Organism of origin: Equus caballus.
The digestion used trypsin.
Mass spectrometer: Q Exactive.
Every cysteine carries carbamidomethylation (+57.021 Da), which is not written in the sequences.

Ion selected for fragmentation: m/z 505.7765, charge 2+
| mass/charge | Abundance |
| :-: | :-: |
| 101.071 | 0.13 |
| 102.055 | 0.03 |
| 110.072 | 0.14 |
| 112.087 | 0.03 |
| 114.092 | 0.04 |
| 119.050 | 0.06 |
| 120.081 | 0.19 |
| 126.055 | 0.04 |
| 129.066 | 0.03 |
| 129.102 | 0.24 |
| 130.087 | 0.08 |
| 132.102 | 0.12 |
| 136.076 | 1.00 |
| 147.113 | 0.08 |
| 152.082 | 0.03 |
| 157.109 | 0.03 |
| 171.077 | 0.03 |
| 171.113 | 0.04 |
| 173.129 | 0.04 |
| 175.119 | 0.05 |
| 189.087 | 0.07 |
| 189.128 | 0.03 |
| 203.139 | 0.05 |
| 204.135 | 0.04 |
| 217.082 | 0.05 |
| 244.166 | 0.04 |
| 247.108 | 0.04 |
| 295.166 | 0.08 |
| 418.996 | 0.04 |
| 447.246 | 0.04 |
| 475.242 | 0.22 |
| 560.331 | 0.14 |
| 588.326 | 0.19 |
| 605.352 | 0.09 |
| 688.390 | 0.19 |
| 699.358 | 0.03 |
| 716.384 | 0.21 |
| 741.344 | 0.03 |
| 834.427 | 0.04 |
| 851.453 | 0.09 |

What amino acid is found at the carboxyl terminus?
L/I, leucine or isoleucine.

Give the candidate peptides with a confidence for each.
RFNGLQYL (confidence 0.95)

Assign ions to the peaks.
y1: 132.102
y2: 295.166
b4: 475.242
b5: 588.326
b6: 716.384
y1-H2O: 114.092
b6-NH3: 699.358
a4: 447.246
a5: 560.331
a6: 688.390
internal GL: 171.113
Imm-Q: 101.071
Imm-R-NH3: 112.087
Imm-F: 120.081
Imm-Y: 136.076